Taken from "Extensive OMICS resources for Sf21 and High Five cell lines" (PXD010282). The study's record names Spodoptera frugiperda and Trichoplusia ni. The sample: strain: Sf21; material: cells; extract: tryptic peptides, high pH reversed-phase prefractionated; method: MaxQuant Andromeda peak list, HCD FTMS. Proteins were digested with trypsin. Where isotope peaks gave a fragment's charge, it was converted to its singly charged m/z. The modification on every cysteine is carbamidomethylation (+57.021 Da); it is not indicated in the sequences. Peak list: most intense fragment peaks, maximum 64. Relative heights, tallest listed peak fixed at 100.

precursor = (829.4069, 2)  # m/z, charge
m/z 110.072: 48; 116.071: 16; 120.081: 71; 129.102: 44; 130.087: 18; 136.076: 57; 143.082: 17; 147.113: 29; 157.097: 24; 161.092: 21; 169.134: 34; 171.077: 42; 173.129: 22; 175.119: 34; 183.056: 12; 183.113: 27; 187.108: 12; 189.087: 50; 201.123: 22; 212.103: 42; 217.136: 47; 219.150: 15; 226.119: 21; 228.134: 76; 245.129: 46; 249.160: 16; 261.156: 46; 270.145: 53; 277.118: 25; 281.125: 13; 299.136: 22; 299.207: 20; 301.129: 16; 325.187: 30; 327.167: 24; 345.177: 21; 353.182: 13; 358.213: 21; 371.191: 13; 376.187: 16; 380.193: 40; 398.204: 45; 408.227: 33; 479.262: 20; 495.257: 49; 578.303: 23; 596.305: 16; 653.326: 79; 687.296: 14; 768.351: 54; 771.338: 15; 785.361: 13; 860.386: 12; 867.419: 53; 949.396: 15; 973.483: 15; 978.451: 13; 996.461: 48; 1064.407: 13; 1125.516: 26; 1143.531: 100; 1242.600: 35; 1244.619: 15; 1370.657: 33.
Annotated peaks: 147.11 is y1 +K, 261.16 is y2 +N, 408.23 is y3 +F, 495.26 is y4 +S, 596.31 is y5 +T, 653.33 is y6 +G, 768.35 is y7 +D, 867.42 is y8 +V, 996.46 is y9 +E, 1143.53 is y10 +F, 1242.60 is y11 +V, 1370.66 is y13 +GA, 189.09 is b2 +ST, 345.18 is b4 +VG, 129.10 is y1-H2O, 130.09 is y1-NH3, 978.45 is y9-H2O, 1125.52 is y10-H2O, 171.08 is b2-H2O, 270.15 is b3-H2O, 327.17 is b4-H2O, 398.20 is b5-H2O, 161.09 is a2, 157.10 is internal VG, 173.13 is internal TV-CO, 183.11 is internal TV-H2O, 201.12 is internal TV, 228.13 is internal VGA, 277.12 is internal FE, 376.19 is internal VFE, 120.08 is imm(F)
Suggested sequence: STVGAVFEVDGTSFNK
Match confidence: near certain, 99%
PTMs: none; Mass error: -0.2 ppm; Explained intensity: 62%; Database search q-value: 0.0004; Observed mass: 1656.799 Da